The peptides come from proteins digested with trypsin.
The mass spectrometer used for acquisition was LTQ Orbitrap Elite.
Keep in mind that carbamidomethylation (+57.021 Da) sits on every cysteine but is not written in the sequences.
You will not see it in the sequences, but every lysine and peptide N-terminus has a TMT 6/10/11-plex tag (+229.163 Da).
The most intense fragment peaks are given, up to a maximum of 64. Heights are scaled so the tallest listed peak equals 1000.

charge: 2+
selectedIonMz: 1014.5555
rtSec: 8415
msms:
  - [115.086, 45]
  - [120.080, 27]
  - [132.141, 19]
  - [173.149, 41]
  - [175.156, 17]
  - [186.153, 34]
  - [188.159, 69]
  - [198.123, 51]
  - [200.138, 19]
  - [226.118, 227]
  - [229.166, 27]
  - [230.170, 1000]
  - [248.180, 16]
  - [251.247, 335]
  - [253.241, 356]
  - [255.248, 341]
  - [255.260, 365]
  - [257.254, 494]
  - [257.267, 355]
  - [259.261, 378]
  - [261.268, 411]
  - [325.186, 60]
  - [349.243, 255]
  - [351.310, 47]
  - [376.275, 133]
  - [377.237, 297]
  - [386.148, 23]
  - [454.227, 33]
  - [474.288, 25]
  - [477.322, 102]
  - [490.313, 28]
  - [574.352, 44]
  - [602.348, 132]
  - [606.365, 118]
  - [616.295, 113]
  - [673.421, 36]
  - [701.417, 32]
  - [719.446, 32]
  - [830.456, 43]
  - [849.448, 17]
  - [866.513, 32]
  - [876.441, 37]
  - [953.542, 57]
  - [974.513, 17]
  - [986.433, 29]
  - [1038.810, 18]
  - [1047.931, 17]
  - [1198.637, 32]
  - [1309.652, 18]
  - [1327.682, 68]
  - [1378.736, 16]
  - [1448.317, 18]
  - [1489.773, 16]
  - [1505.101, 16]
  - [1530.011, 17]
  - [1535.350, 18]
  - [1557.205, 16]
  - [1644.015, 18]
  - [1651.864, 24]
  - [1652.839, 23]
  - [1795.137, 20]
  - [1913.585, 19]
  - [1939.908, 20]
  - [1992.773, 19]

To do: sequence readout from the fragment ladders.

The precursor ion (m/z 1014.5555, charge 2+) has a neutral mass of 2027.096 Da.

y series, reading in from the C-terminus, initial value water plus a proton (19.018):
y1 376.275: +357.257 = K(+229.16)
y2 477.322: +101.047 = T
y3 606.365: +129.043 = E
y4 719.446: +113.081 = L/I
y5 866.513: +147.067 = F
y6 953.542: +87.029 = S
y(n) 1198.637: +245.095 = tentatively M + N, order unknown
y(n) 1327.682: +129.045 = E
y(n) 1651.864: +324.182 = a gap that this step does not resolve
MH+ minus the last y ion: 376.24 = F with the terminal +229.16

b-ion series, N-terminus onward, starting at 1.007 (a proton):
b1 377.237: +376.230 = F with the terminal +229.16
b2 474.288: +97.051 = P
b3 602.348: +128.060 = Q
b4 701.417: +99.069 = V
b5 830.456: +129.039 = E
b7 974.513: +144.057 = tentatively G + S, order unknown
b(n) 1309.652: +335.139 = a gap that this step does not resolve
b(n) 1652.839: +343.187 = a gap that this step does not resolve
The whole peptide (MH+ - H2O) lies 357.25 above the last b ion, matching K(+229.16)

Given the precursor mass, the b ion at 974.513 and the y ion at 953.542 break bonds that are 101.06 apart: T

Putting the steps together: FPQVE{144.057}TSFLETK. This is not a full sequence. Each L may be isoleucine.

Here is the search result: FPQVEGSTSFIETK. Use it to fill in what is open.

144.057: GS, 144.053 by calculation
Whole peptide: calculated 2027.098 Da, measured 2027.096.

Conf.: 99%
Annotated peaks: 120.08 [imm. F], 230.17 [tag ion], 325.19 [int PQV], 349.24 [a1], 376.28 [y1], 377.24 [b1], 454.23 [int PQVE], 474.29 [b2], 477.32 [y2], 574.35 [a3], 602.35 [b3], 606.37 [y3], 673.42 [a4], 701.42 [b4], 719.45 [y4], 830.46 [b5], 866.51 [y5], 953.54 [y6], 974.51 [b7], 1198.64 [y9], 1309.65 [b10], 1327.68 [y10], 1651.86 [y13], 1652.84 [b13]